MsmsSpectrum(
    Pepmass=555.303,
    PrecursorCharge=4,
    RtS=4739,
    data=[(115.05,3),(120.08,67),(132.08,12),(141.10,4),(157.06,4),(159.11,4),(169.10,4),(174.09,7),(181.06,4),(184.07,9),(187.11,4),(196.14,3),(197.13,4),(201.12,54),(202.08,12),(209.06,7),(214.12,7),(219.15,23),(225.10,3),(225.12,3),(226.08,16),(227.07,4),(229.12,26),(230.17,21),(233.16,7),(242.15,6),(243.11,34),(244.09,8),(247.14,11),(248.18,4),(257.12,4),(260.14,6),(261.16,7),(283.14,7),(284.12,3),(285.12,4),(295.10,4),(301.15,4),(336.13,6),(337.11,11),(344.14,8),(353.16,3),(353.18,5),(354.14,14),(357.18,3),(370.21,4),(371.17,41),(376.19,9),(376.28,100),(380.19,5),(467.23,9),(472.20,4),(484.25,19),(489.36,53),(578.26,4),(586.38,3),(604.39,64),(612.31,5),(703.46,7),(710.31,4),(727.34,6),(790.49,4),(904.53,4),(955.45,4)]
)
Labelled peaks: 120.08 imm F | 159.11 internal-SV-CO | 169.10 internal-SV-H2O | 174.09 internal-NS-CO | 184.07 internal-NS-H2O | 187.11 internal-SV | 201.12 internal-DL-CO | 202.08 internal-NS | 214.12 internal-VN | 219.15 internal-FV-CO | 225.10 b2-H2O+ | 226.08 b2-NH3+ | 229.12 internal-DL | 230.17 intact tag | 233.16 internal-LF-CO | 242.15 internal-QL | 243.11 b2+ | 244.09 internal-QD | 247.14 internal-FV | 257.12 internal-QQ | 261.16 internal-LF | 283.14 internal-VNS-H2O | 301.15 internal-VNS | 344.14 internal-DLD | 353.16 b3-H2O+ | 354.14 b3-NH3+ | 357.18 internal-LQD | 370.21 internal-QQL | 371.17 b3+ | 376.19 internal-DLF | 376.28 y1+ | 467.23 b4-NH3+ | 472.20 internal-QDLD | 484.25 b4+ | 489.36 y2+ | 586.38 y3-H2O+ | 604.39 y3+ | 612.31 b5+ | 703.46 y4+ | 710.31 b6-NH3+ | 727.34 b6+ | 790.49 y5+ | 904.53 y6+ | 955.45 b8+
Ranked matches:
- NQQLQDLDLFVNSVDLK[+229.1629] 0.50
- NQQLQDLDIFVNSVDIK[+229.1629] 0.50
Mass alone cannot separate the I and L versions.
Measured neutral mass: 2217.183 Da

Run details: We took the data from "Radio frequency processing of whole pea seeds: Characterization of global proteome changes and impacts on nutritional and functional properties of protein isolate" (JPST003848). The sample under study is from Lathyrus oleraceus subsp. oleraceus. Sample conditions: material: seed protein isolate. The protease here was trypsin. Fragment spectra were generated by HCD and measured on Q Exactive.